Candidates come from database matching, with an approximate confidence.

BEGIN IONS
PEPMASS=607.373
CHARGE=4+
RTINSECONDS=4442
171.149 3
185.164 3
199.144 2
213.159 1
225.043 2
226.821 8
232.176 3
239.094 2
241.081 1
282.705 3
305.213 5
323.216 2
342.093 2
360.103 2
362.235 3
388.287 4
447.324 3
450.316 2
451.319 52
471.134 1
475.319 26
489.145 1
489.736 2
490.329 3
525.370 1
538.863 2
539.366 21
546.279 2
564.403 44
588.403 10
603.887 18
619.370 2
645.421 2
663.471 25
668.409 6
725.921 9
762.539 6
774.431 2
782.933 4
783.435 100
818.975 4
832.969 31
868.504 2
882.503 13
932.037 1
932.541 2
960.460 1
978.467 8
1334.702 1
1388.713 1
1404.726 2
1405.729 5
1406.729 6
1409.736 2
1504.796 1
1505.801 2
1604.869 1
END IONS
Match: (+304.21)-GLIGK(+304.21)EEDDVVVIK(+304.21) - very high, 99%
Calculated mass: 2425.4614 Da
Cleavages seen: 13 of 13
Observed mass: 2425.463 Da
Explained peaks:
| m/z | ion |
|---|---|
| 171.149 | int VV-CO |
| 185.164 | int VI-CO |
| 199.144 | int VV |
| 213.159 | int VI |
| 282.705 | y(2)^2+ |
| 305.213 | tag ion |
| 342.093 | int EDD-H2O |
| 360.103 | int EDD |
| 362.235 | b(1) |
| 447.324 | a(2) |
| 451.319 | y(1) |
| 475.319 | b(2) |
| 489.145 | int EEDD |
| 490.329 | int GK(+304.21) |
| 539.366 | b(5)^2+ |
| 564.403 | y(2) |
| 588.403 | b(3) |
| 603.887 | b(6)^2+ |
| 619.370 | int GK(+304.21)E |
| 645.421 | b(4) |
| 663.471 | y(3) |
| 668.409 | b(7)^2+ |
| 725.921 | b(8)^2+ |
| 762.539 | y(4) |
| 774.431 | b(9)-H2O^2+ |
| 783.435 | b(9)^2+ |
| 832.969 | b(10)^2+ |
| 882.503 | b(11)^2+ |
| 932.037 | b(12)^2+ |
| 932.541 | b(12)^2+ isotope |

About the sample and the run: Protein cleavage by trypsin. Run on Orbitrap Fusion Lumos.